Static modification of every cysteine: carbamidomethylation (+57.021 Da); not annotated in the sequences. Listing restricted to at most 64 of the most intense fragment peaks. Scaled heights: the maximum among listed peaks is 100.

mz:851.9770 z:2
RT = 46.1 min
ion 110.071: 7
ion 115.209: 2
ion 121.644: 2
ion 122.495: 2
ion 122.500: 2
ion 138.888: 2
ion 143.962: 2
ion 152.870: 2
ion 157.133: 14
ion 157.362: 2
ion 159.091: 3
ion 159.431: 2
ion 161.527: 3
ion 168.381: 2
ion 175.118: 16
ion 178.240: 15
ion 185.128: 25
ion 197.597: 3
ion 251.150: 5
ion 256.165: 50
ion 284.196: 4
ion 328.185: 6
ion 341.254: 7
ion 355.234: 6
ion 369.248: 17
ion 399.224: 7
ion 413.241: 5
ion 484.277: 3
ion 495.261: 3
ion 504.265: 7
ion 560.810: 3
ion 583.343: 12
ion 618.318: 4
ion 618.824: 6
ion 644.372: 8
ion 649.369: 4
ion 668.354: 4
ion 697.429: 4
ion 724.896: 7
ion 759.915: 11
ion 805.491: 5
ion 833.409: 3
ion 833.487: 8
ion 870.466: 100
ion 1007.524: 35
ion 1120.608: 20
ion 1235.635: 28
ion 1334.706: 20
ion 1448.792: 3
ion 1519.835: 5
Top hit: ALALVDLHPELQLDR (confident)
Chemical formula: C76H127N21O23; Theoretical neutral mass: 1701.9414 Da; Intensity explained: 83%; Bond coverage: 9 of 14; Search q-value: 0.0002
Assigned peaks: 175.118 [y1 +R], 644.372 [y5], 870.466 [y7 +PE], 1007.524 [y8 +H], 504.265 [y8++], 1120.608 [y9 +L], 560.810 [y9++], 1235.635 [y10 +D], 618.318 [y10++], 1334.706 [y11 +V], 759.915 [y13++ +AL], 185.128 [b2 +AL], 256.165 [b3 +A], 369.248 [b4 +L], 583.343 [b6 +VD], 833.487 [b8 +LH], 495.261 [y8-H2O++], 157.133 [a2], 341.254 [a4], 805.491 [a8], 251.150 [int LH], 284.196 [int ALV], 328.185 [int LVD], 355.234 [int LQL], 399.224 [int ALVD], 484.277 [int ELQL], 110.071 [Imm-H]

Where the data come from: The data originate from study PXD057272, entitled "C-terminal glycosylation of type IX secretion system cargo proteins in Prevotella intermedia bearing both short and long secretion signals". The sample under study is from Prevotella intermedia ATCC 25611 = DSM 20706. The peptides result from digestion with trypsin. MS/MS on Orbitrap Fusion Lumos, fragmentation by HCD.